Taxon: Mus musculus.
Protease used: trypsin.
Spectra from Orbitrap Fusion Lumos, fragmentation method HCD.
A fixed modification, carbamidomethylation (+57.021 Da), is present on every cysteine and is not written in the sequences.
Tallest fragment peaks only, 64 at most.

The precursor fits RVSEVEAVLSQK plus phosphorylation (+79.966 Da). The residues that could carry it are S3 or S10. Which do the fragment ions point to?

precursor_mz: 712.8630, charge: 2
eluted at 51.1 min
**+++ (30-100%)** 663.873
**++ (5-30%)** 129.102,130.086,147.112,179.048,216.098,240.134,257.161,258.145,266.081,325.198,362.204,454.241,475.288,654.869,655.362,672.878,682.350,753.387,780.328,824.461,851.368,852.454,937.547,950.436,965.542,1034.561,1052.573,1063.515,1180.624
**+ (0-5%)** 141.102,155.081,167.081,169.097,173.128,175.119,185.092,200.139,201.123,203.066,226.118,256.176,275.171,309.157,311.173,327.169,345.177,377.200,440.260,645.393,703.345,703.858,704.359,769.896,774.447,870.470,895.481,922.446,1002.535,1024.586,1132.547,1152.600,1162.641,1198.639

The site turns out to be S3: RVS[Phospho]EVEAVLSQK. Supporting ion data: y3 at 362.204, b7 at 851.368 and b8 at 950.436. Fit: S3, not S10.

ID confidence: high
Ions assigned: 147.112 [y1 +K]; 275.171 [y2 +Q]; 362.204 [y3 +S]; 475.288 [y4 +L]; 645.393 [y6 +AV]; 1002.535 [y9 +EVE]; 256.176 [b2 +RV]; 780.328 [b6]; 851.368 [b7 +A]; 950.436 [b8 +V]; 1063.515 [b9 +L]; 129.102 [y1-18]; 130.086 [y1-17]; 257.161 [y2-18]; 258.145 [y2-17]; 345.177 [y3-17]; 325.198 [b3-98]; 454.241 [b4-98]; 682.350 [b6-98]; 753.387 [b7-98]; 377.200 [b7-98^2]; 852.454 [b8-98]; 965.542 [b9-98]; 1052.573 [b10-98]; 1132.547 [b10-18]; 1180.624 [b11-98]; 663.873 [parent-98^2]; 703.858 [parent-18^2]; 173.128 [int(LS-28)]; 201.123 [int(LS)]; 216.098 [int(SQ)]; 704.359 [parent-18^2+i]